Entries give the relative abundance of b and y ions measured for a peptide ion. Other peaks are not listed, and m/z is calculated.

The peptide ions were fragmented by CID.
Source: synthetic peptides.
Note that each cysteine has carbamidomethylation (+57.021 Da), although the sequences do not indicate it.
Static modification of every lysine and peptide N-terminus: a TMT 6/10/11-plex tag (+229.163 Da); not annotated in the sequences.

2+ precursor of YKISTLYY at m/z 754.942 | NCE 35
(582.873, 100) [b(6)++], (664.405, 94) [b(7)++],
(526.331, 61) [b(5)++], (475.807, 15) [b(4)++],
(1164.739, 8) [b(6)], (1051.655, 5) [b(5)],
(345.145, 4) [y(2)], (863.576, 4) [b(3)],
(1116.650, 4) [y(7)], (393.234, 3) [b(1)],
(950.608, 3) [b(4)], (458.229, 2) [y(3)],
(559.276, 2) [y(4)], (646.308, 1) [y(5)]

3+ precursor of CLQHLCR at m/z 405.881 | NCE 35
(384.705, 100) [b(4)++], (448.234, 53) [y(3)],
(390.201, 40) [b(1)], (585.293, 40) [y(4)],
(631.344, 37) [b(3)], (293.150, 32) [y(4)++],
(335.150, 23) [y(2)], (503.285, 20) [b(2)],
(521.262, 18) [b(6)++], (175.119, 12) [y(1)],
(441.247, 7) [b(5)++], (357.179, 4) [y(5)++],
(413.721, 3) [y(6)++], (713.351, 2) [y(5)],
(768.402, 2) [b(4)], (224.620, 1) [y(3)++]

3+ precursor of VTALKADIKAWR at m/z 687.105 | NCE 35
(579.368, 100) [b(7)++], (866.038, 59) [y(11)++],
(451.792, 57) [y(5)++], (902.577, 45) [y(5)],
(635.910, 42) [b(8)++], (1157.729, 29) [b(7)],
(943.098, 28) [b(11)++], (850.058, 14) [b(10)++],
(779.995, 12) [y(9)++], (815.514, 12) [y(10)++],
(814.539, 11) [b(9)++], (329.239, 9) [b(1)],
(501.323, 8) [b(3)], (723.453, 7) [y(8)++],
(486.336, 6) [b(5)++], (614.407, 6) [b(4)],
(430.286, 5) [b(2)], (521.855, 5) [b(6)++],
(1088.641, 5) [y(7)], (432.235, 4) [y(3)],
(789.493, 4) [y(4)], (1017.604, 4) [y(6)],
(361.198, 3) [y(2)], (509.306, 3) [y(6)++],
(544.824, 3) [y(7)++], (971.665, 3) [b(5)],
(395.250, 2) [y(4)++], (1042.703, 2) [b(6)],
(1731.068, 1) [y(11)]

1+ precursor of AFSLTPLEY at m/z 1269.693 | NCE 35
(749.440, 100) [b(5)], (1088.619, 59) [b(8)],
(648.392, 35) [b(4)], (535.308, 23) [b(3)],
(959.576, 19) [b(7)], (448.276, 10) [b(2)],
(521.261, 3) [y(4)], (969.493, 2) [y(8)],
(622.308, 1) [y(5)], (846.492, 1) [b(6)]

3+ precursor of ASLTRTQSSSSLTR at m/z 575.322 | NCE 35
(775.423, 100) [b(13)++], (724.899, 82) [b(12)++],
(668.863, 69) [y(12)++], (737.379, 43) [y(7)],
(712.379, 42) [y(13)++], (561.797, 31) [y(10)++],
(563.315, 30) [y(5)], (501.323, 27) [b(3)],
(379.740, 26) [b(5)++], (650.347, 22) [y(6)],
(624.841, 19) [b(10)++], (388.239, 18) [b(2)],
(602.371, 18) [b(4)], (966.485, 18) [y(9)],
(175.119, 15) [y(1)], (537.809, 14) [b(8)++],
(476.283, 12) [y(4)], (301.207, 8) [b(1)],
(389.251, 8) [y(3)], (612.321, 8) [y(11)++],
(865.437, 8) [y(8)], (276.167, 5) [y(2)],
(581.325, 4) [b(9)++], (758.472, 4) [b(5)],
(430.264, 3) [b(6)++], (433.222, 3) [y(8)++],
(483.746, 3) [y(9)++], (494.293, 3) [b(7)++]

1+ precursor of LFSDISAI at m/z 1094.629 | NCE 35
(692.382, 100) [b(4)], (963.535, 50) [b(7)],
(805.466, 48) [b(5)], (892.498, 48) [b(6)],
(490.323, 9) [b(2)], (577.355, 6) [b(3)],
(343.254, 4) [b(1)]